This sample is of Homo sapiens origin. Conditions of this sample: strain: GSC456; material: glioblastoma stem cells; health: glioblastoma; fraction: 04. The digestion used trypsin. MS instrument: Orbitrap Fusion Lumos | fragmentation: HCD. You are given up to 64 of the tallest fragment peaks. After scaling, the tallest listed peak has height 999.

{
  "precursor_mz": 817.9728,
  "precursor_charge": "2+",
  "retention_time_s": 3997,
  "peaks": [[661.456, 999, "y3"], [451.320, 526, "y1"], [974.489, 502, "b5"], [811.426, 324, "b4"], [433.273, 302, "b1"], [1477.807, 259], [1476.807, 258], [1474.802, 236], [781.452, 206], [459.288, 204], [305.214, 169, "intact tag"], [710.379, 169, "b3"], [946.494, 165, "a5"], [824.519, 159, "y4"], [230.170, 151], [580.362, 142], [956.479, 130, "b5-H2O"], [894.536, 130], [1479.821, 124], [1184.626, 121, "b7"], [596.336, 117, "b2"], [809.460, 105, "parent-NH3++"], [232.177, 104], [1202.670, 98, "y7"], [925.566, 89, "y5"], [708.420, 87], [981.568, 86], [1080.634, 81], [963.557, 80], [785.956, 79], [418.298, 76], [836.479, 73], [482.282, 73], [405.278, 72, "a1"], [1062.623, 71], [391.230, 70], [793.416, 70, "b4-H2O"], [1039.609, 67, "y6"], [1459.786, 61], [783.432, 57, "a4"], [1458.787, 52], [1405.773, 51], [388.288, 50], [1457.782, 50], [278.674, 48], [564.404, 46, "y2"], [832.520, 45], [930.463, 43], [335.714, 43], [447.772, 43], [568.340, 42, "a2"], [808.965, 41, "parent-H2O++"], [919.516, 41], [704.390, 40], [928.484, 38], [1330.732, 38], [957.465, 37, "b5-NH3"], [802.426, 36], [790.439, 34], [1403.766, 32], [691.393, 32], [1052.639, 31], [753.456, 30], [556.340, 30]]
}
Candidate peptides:
#1 [+304.2071]-QYNTYPIK[+304.2071]	firm
PTMs: a TMTpro tag on the N-terminus and a TMTpro tag on K8; Monoisotopic mass: 1633.9325 Da; Error: -0.9 ppm; Share of listed intensity explained: 56%; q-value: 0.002; Protein: Protein transport protein Sec61 subunit alpha isoform 1 (SEC61A1, P61619); Residues: 275-282; Species: Homo sapiens; Precursor neutral mass: 1633.931 Da; Specificity: one end was not made by the enzyme; Order not shown by the fragments: none